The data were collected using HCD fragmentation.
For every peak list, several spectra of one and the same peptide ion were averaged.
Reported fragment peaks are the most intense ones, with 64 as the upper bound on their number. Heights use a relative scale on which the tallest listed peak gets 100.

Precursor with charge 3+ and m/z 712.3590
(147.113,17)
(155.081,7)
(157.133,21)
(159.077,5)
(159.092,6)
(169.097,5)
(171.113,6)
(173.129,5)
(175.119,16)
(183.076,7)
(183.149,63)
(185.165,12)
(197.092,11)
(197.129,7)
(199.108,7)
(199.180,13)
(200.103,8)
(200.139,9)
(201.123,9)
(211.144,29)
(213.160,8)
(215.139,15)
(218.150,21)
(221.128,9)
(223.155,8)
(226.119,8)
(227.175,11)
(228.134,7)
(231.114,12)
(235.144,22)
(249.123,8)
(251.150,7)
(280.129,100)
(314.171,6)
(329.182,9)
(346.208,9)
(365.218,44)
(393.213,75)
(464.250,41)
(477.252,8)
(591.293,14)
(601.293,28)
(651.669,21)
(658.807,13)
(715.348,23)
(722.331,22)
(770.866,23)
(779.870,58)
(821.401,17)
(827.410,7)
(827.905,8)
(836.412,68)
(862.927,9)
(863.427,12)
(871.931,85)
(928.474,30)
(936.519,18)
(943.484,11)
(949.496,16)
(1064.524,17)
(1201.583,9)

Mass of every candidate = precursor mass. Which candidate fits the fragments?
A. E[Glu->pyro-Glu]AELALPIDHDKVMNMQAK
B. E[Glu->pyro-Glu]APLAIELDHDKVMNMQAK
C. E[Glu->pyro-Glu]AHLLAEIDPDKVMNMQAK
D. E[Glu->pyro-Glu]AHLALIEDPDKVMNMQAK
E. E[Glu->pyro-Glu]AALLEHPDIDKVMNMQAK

Candidate B, E[Glu->pyro-Glu]APLAIELDHDKVMNMQAK. Count of matched b and y ions: 14 for A, 21 for B, 10 for C, 10 for D and 10 for E.

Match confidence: 0.99
Fragment ions: 147.11 [y1]; 155.08 [a2]; 169.10 [internal-AP]; 183.08 [b2]; 183.15 [internal-PL-28]; 200.10 [internal-QA]; 200.14 [y2-18]; 201.12 [y2-17]; 211.14 [internal-PL]; 218.15 [y2]; 231.11 [internal-VM]; 280.13 [b3]; 314.17 [internal-AIE]; 329.18 [y3-17]; 346.21 [y3]; 365.22 [a4]; 393.21 [b4]; 464.25 [b5]; 477.25 [y4]; 591.29 [y5]; 601.29 [y10^2]; 651.67 [y17^3]; 658.81 [y11^2]; 715.35 [y12^2]; 722.33 [y6]; 770.87 [y13-18^2]; 779.87 [y13^2]; 821.40 [y7]; 827.41 [y14-18^2]; 827.91 [y14-17^2]; 836.41 [y14^2]; 862.93 [y15-18^2]; 863.43 [y15-18^2 isotope]; 871.93 [y15^2]; 928.47 [y16^2]; 949.50 [y8]; 1064.52 [y9]; 1201.58 [y10]